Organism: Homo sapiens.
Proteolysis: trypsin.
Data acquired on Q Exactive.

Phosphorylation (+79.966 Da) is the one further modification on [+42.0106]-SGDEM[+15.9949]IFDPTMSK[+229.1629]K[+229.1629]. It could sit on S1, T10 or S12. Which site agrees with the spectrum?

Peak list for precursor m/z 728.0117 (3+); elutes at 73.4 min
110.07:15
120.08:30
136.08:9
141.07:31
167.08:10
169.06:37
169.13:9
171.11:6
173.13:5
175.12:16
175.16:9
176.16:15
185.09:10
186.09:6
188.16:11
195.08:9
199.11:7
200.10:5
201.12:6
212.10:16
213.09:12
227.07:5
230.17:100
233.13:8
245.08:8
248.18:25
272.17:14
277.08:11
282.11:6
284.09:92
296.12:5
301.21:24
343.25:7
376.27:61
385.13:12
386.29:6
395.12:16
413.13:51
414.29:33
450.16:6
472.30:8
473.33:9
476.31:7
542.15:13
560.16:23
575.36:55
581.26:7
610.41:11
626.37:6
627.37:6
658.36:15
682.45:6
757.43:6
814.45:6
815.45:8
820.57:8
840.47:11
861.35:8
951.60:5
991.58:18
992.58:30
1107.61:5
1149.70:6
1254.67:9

Supporting ion data: y6 2+ at 575.36 and y6 at 1149.70. Fit: S1, not T10. The ions y4 2+ at 476.31, y6 2+ at 575.36 and y3 at 820.57 fit S1 and not S12. Modified at S1: [+42.0106]-S[+79.9663]GDEM[+15.9949]IFDPTMSK[+229.1629]K[+229.1629].

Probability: 99%
Fragment assignments: 376.27 -> y1, 820.57 -> y3, 951.60 -> y4, 476.31 -> y4 2+, 1149.70 -> y6, 575.36 -> y6 2+, 169.06 -> b2-H3PO4, 284.09 -> b3-H3PO4, 413.13 -> b4-H3PO4, 560.16 -> b5-H3PO4, 120.08 -> imm(F), 230.17 -> whole tag